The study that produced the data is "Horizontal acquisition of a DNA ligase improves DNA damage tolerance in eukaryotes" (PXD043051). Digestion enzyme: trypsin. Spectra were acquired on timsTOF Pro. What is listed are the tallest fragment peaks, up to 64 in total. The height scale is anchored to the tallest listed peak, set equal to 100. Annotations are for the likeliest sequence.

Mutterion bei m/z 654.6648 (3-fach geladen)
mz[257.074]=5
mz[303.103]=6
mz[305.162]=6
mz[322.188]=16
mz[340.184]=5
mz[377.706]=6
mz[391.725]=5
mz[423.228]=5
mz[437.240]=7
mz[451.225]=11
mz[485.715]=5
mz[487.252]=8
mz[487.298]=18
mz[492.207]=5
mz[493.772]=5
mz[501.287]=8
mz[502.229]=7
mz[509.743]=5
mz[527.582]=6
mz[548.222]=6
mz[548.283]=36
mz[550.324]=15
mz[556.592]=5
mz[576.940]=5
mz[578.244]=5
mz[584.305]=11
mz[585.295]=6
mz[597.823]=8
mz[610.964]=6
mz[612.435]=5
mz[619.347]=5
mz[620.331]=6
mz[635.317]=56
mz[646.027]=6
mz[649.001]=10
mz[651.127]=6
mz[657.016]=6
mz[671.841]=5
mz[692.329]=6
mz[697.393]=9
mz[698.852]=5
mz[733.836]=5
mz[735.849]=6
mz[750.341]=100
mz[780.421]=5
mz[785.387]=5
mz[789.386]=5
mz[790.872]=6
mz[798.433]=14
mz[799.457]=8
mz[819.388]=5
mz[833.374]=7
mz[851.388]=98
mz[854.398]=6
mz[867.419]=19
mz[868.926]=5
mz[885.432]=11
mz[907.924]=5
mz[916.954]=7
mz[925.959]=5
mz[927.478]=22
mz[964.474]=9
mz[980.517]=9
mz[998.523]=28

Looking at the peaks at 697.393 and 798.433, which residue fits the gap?
Measured gap 101.040 versus residue mass 101.048: a match to threonine (T).

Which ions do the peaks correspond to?
y2 322.188 | y3 451.225 | y4 548.283 | y5 635.317 | y6 750.341 | y7 851.388 | y8 964.474 | b5 550.324 | b6 697.393 | b7 798.433 | b8 927.478 | b9 998.523 | y2-NH3 305.162 | y7-H2O 833.374 | y9-NH3++ 509.743 | y14-NH3++ 819.388 | y15-H2O++ 867.419 | b7-H2O 780.421 | b9-H2O 980.517 | internal PPLE 437.240 | internal PLEF 487.252 | internal PPLEF 584.305

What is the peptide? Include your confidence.
LPPLEFTEALTDSPEFR (confidence 99%)